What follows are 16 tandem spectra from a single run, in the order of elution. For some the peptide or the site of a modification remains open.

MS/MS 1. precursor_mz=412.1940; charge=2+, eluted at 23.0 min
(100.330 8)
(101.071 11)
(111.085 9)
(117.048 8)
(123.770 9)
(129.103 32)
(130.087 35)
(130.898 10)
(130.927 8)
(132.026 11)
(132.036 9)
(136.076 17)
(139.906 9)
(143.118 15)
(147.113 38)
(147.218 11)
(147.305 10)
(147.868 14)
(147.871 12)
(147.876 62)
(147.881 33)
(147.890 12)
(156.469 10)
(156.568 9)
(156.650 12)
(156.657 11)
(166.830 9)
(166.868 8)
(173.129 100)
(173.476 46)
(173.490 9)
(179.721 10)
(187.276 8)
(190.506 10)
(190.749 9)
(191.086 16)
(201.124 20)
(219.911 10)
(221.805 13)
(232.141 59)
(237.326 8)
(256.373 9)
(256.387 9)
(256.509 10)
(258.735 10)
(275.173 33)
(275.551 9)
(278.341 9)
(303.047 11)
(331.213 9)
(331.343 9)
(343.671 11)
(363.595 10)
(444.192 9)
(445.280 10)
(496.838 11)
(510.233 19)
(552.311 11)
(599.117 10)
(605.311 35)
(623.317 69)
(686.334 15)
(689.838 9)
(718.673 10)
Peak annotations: y1-H2O at 129.103 | y1-NH3 at 130.087 | y1 at 147.113 | a2 at 191.086 | y2-NH3 at 201.124 | y3 at 275.173 | y5 at 445.280 | y6 at 605.311
Interpretation: M(ox)AC(cam)GLGAK
ID confidence: 75%

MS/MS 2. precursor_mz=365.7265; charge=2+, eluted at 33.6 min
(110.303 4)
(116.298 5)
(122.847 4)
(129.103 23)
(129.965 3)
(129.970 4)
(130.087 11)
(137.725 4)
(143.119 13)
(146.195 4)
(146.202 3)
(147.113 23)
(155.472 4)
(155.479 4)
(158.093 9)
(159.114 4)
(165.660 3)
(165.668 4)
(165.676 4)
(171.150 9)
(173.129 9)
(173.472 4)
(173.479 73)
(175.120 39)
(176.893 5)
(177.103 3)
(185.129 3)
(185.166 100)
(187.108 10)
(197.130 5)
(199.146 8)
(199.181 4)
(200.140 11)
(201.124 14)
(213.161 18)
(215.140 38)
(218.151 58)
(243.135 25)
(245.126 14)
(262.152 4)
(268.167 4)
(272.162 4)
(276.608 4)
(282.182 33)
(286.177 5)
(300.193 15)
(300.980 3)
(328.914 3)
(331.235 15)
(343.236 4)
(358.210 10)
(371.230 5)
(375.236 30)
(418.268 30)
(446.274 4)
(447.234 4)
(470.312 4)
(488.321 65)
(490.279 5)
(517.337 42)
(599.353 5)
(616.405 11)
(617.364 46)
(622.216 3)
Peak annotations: y1-H2O at 129.103 | y1-NH3 at 130.087 | y1 at 147.113 | b2-H2O at 197.130 | b2 at 215.140 | b3 at 272.162 | y3 at 331.235 | y7-H2O at 599.353 | y7 at 617.364
Interpretation: ITGGAALK
ID confidence: 45%
Not ruled out: ITGGALAK (prob. 5%)

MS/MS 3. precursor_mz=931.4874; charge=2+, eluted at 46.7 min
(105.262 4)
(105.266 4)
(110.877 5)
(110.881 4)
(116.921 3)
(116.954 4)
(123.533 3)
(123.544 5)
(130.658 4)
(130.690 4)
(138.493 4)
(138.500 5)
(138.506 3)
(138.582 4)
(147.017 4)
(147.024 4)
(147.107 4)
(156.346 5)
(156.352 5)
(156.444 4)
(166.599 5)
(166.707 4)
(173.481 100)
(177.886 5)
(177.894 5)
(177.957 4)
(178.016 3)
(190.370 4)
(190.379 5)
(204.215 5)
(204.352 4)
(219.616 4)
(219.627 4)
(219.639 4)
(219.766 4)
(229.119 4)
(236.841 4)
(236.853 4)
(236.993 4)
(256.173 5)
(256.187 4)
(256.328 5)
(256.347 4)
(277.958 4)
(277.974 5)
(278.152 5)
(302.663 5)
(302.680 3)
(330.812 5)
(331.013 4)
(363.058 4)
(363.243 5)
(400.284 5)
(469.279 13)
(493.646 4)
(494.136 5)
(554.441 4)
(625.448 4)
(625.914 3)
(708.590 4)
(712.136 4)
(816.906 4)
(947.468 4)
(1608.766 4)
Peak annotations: b2 at 229.119 | y5 at 469.279
Interpretation: EVLVPQQGDDAGALPPAGK
ID confidence: 45%

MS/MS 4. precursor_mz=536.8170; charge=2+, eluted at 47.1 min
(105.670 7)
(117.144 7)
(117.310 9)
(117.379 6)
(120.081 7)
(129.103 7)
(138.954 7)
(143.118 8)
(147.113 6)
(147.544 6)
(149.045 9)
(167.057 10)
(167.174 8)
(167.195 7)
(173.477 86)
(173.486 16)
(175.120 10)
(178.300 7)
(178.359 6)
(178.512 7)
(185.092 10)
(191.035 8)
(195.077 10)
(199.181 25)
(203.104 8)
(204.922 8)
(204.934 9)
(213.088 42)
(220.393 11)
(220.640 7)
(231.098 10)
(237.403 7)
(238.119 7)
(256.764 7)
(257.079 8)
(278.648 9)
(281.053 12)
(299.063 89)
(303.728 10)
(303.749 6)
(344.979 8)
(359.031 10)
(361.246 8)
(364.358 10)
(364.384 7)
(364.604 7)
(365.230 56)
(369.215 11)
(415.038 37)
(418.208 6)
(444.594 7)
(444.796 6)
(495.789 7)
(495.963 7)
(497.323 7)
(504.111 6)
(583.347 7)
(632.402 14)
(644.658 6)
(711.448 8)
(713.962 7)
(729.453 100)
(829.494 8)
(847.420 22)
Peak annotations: y1-H2O at 129.103 | y1 at 147.113 | a2 at 203.104 | b2-H2O at 213.088 | b2 at 231.098 | y3 at 361.246 | y7++ at 365.230 | int(IPSA) at 369.215 | int(PSAILT) at 583.347 | y6 at 632.402 | y7-H2O at 711.448 | y7 at 729.453
Interpretation: ETIPSAILTK
ID confidence: 75%

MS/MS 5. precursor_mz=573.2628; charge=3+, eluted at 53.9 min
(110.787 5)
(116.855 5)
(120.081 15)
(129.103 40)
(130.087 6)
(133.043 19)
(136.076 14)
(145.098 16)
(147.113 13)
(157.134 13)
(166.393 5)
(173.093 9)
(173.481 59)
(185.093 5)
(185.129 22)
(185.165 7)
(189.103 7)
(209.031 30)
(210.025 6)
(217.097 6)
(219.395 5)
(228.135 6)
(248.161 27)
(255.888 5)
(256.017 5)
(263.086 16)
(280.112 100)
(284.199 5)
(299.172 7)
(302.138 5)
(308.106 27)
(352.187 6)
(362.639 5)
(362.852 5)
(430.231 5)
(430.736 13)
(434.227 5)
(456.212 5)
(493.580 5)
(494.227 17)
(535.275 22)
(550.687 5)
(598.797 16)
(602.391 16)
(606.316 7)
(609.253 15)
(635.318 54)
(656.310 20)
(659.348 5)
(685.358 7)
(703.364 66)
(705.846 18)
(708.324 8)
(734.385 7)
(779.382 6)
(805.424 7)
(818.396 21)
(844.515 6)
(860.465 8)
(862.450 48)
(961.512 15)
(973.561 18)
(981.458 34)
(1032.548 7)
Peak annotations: no ion series assigned
Interpretation: none found

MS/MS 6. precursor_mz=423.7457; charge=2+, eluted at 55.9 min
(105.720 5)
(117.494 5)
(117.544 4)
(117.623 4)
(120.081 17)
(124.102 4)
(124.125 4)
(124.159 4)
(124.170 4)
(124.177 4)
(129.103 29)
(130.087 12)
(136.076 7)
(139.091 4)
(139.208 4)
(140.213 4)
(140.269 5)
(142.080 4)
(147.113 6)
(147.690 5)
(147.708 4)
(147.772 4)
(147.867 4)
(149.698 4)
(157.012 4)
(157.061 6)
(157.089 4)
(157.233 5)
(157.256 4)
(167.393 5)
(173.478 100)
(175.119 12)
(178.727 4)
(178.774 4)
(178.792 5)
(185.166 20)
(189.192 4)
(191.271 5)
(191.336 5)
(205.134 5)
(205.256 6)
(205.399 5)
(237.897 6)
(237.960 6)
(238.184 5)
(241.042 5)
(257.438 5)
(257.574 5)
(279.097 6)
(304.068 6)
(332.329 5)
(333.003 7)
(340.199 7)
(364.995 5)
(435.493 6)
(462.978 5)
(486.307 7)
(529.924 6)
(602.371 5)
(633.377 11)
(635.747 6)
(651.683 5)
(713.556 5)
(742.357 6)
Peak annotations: no ion series assigned
Interpretation: unassigned

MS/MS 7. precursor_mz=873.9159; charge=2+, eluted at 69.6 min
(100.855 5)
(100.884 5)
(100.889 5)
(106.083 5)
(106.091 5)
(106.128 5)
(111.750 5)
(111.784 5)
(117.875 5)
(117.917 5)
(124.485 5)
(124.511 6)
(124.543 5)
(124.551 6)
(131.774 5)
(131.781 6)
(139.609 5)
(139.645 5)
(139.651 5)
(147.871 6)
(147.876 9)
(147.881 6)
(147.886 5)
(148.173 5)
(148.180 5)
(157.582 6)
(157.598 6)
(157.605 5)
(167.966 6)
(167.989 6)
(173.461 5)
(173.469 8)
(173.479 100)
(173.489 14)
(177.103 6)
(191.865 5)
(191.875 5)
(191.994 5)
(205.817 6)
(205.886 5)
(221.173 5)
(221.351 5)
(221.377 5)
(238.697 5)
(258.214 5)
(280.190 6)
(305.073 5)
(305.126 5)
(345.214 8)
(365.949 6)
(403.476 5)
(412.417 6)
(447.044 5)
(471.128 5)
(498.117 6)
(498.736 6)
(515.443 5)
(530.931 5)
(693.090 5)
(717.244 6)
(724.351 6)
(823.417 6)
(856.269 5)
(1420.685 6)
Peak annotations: no ion series assigned
Interpretation: no peptide assigned

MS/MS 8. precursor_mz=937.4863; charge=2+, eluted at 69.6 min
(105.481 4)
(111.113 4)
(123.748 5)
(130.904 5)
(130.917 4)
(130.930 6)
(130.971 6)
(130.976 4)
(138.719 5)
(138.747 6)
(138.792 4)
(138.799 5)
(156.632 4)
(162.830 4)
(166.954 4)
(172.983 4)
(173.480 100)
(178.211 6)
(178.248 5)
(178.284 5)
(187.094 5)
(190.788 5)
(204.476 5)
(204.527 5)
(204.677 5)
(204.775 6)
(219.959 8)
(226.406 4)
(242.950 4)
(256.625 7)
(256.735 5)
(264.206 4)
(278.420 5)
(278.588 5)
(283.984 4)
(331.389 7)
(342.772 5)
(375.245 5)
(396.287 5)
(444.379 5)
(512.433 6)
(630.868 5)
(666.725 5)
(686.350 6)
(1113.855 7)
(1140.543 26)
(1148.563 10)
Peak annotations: y6 at 686.350 | y10 at 1148.563
Interpretation: IIASQNVEAYVPLADDR
ID confidence: 55%

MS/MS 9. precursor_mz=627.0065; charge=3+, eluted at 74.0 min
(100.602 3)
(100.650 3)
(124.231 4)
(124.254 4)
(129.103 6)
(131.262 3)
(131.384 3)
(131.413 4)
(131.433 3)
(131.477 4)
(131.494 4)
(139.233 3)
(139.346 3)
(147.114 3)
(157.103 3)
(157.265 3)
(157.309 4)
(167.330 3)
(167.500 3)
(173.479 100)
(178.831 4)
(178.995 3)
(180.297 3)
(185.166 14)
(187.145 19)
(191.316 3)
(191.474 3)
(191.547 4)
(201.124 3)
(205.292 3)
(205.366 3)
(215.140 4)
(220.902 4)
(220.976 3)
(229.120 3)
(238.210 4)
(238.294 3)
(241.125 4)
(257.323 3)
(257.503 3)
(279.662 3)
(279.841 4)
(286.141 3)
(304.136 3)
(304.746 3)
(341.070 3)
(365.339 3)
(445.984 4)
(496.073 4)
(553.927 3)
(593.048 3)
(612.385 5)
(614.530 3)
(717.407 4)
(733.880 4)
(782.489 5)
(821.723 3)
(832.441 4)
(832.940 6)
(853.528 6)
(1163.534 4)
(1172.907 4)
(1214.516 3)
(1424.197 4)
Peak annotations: no ion series assigned
Interpretation: none found

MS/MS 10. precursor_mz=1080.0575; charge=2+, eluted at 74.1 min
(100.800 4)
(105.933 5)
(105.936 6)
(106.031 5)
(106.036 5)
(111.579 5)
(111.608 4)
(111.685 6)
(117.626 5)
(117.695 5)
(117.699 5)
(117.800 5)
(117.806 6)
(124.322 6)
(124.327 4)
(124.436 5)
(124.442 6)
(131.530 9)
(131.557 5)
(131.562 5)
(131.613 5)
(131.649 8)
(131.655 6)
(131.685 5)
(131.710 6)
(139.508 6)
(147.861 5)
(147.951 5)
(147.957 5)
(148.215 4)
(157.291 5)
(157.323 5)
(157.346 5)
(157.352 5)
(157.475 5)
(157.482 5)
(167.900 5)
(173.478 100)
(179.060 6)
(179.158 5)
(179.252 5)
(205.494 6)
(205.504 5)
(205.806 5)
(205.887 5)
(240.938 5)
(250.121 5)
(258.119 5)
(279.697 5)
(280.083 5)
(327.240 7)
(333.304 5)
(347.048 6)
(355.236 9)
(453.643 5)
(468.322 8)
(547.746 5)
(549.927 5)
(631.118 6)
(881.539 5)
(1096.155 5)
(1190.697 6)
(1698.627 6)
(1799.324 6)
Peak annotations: a4 at 327.240 | b4 at 355.236 | y9-H2O++ at 547.746
Interpretation: AAVLSILHELREDTGESYR
ID confidence: 60%

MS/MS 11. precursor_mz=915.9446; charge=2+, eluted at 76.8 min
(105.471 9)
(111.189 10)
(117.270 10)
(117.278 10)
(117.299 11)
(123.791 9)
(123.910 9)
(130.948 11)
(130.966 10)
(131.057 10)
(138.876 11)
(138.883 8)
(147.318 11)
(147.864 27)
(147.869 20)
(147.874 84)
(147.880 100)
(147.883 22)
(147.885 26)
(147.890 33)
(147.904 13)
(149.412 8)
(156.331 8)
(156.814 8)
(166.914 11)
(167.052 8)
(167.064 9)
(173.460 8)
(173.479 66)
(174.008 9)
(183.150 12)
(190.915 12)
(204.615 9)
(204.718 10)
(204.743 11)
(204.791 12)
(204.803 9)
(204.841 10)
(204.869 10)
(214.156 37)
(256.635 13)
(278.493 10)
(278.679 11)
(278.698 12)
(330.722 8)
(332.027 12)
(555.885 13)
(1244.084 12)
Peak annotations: no ion series assigned
Interpretation: unidentified

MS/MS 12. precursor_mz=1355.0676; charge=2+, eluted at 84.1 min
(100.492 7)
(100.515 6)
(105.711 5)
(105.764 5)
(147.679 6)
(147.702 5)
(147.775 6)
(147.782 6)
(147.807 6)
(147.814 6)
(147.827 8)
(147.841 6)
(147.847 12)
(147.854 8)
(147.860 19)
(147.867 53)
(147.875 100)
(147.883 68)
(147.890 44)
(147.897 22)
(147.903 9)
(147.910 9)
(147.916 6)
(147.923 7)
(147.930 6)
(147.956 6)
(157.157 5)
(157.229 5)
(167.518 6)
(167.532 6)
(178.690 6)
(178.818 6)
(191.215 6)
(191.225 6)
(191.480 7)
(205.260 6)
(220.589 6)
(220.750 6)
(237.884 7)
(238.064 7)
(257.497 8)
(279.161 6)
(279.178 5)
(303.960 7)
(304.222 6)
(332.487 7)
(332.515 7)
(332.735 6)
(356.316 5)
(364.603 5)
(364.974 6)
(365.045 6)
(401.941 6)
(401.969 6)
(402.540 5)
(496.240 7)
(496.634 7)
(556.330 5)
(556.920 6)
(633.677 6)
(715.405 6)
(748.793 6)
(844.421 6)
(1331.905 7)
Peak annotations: no ion series assigned
Interpretation: no reliable match

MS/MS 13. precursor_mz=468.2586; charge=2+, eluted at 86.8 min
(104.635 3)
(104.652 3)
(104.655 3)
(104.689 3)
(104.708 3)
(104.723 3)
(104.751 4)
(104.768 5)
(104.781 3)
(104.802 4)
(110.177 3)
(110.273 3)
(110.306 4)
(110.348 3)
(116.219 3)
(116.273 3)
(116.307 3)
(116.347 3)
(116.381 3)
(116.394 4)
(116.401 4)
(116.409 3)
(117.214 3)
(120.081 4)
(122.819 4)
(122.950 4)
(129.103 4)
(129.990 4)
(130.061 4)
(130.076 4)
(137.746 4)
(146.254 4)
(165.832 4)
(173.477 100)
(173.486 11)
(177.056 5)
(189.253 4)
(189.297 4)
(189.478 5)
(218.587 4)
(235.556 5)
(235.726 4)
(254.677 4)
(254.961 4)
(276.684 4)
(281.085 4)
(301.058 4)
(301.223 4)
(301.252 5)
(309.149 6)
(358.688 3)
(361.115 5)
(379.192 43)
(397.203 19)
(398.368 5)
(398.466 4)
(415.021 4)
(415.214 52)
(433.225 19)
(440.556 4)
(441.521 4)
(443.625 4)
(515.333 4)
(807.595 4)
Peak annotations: no ion series assigned
Interpretation: not identified

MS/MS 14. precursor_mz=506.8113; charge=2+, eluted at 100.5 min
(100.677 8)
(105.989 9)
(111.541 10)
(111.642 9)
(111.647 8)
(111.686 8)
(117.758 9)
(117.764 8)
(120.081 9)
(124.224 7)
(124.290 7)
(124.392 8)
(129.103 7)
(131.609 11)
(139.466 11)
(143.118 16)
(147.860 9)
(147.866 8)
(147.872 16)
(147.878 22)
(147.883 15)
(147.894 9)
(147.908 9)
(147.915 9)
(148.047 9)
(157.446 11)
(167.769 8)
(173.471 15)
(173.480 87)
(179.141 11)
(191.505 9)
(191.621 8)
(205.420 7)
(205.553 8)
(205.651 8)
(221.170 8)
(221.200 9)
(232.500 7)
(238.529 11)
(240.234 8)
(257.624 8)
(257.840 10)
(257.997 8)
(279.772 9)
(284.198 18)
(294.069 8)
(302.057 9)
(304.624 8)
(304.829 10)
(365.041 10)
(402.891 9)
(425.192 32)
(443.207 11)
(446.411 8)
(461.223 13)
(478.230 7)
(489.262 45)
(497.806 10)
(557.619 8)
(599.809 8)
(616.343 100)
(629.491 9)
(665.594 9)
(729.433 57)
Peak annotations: no ion series assigned
Interpretation: unidentified

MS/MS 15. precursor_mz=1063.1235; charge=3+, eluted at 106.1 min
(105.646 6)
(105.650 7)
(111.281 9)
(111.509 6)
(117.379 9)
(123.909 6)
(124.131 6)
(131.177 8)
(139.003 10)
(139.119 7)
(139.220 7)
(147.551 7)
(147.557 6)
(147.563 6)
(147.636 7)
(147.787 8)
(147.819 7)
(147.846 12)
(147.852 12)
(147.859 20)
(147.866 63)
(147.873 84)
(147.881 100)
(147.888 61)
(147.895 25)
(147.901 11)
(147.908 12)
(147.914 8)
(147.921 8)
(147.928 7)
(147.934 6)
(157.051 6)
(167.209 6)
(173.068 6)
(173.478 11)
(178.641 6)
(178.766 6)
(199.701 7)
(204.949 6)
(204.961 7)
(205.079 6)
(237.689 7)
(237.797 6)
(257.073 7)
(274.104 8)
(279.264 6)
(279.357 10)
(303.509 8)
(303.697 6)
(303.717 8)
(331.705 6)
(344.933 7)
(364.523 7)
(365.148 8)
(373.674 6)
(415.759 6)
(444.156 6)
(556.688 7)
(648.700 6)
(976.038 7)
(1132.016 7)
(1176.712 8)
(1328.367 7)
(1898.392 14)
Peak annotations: no ion series assigned
Interpretation: no reliable match

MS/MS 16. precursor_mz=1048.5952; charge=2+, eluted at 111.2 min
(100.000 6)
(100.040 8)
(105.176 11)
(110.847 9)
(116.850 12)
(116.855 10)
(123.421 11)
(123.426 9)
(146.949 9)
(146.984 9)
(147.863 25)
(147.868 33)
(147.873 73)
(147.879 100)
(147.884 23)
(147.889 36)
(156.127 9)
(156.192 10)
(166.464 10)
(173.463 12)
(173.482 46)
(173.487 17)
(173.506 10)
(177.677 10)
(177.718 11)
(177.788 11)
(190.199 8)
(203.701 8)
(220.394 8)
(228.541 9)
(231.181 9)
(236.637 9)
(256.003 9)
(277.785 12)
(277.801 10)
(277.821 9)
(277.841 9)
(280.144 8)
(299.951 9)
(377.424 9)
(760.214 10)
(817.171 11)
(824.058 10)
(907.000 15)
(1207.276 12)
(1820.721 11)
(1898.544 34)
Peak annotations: no ion series assigned
Interpretation: no peptide assigned

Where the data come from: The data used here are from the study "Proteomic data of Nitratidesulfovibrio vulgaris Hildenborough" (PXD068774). The biological material was derived from Nitratidesulfovibrio vulgaris str. Hildenborough. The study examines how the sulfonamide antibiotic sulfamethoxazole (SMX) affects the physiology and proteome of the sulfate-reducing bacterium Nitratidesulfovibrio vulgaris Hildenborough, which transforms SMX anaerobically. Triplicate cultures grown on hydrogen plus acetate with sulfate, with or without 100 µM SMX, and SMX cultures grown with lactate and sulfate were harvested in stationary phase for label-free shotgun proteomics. The sample: strain: Hildenborough DSM 644; material: whole cell pellet; treatment: no sulfamethoxazole; dose: 0 µM; medium: hydrogen, acetate, sulfate; time: day 31, late stationary phase; extract: tryptic digest of crude extract. The digesting enzyme was trypsin. Instrument: Orbitrap Fusion (fragmentation by HCD).